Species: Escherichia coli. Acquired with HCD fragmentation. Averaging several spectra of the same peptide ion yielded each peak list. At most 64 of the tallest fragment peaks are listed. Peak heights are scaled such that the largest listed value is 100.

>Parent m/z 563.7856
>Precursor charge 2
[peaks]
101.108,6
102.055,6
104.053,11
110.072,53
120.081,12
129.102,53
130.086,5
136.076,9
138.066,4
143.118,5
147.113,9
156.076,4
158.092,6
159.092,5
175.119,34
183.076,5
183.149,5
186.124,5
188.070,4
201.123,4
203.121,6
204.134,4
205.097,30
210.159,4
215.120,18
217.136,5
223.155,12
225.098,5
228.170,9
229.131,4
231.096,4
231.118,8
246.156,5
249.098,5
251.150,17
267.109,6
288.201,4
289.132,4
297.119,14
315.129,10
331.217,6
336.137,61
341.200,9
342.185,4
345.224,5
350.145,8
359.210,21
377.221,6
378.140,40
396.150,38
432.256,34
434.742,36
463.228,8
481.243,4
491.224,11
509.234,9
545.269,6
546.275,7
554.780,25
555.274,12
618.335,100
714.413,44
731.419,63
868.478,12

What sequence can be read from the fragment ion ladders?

Precursor neutral mass is 1125.557 Da (m/z 563.7856, charge state 2+).

y series, reading in from the C-terminus, initial value water plus a proton (19.018):
y1 175.119: +156.101 = R
y2 246.156: +71.037 = A
y3 345.224: +99.068 = V
y4 432.256: +87.032 = S
y5 618.335: +186.079 = W
y6 731.419: +113.084 = L/I
y7 868.478: +137.059 = H
What remains between the final y ion and the whole peptide (MH+)? 258.09 = a mass that would fit E + E

b ions in order from the N-terminus, measured from a proton (1.007):
b? 396.150: +395.143 = a stretch of undetermined residues
b? 509.234: +113.084 = L/I

So far the sequence reads <gap 258.09>HLWSVAR, with masses in place of the unread parts. Each L may be isoleucine.

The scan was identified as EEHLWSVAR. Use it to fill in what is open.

- EE: calculated 258.085, observed 258.09
Whole peptide: calculated 1125.557 Da, measured 1125.557.

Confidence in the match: 0.99
Fragment assignments:
- 618.335: y5+
- 731.419: y6+
- 110.072: immonium H
- 378.140: b3-H2O+
- 396.150: b3+
- 434.742: y7++
- 432.256: y4+
- 175.119: y1+
- 554.780: precursor-H2O++
- 251.150: internal HL
- 223.155: internal HL-CO
- 555.274: precursor-NH3++
- 868.478: y7+
- 491.224: b4-H2O+
- 509.234: b4+
- 158.092: y1-NH3+
- 267.109: internal EH
- 102.055: a1+
- 246.156: y2+
- 345.224: y3+
- 159.092: immonium W
- 249.098: internal EH-H2O
- 231.096: a2+
- 229.131: y2-NH3+
- 481.243: a4+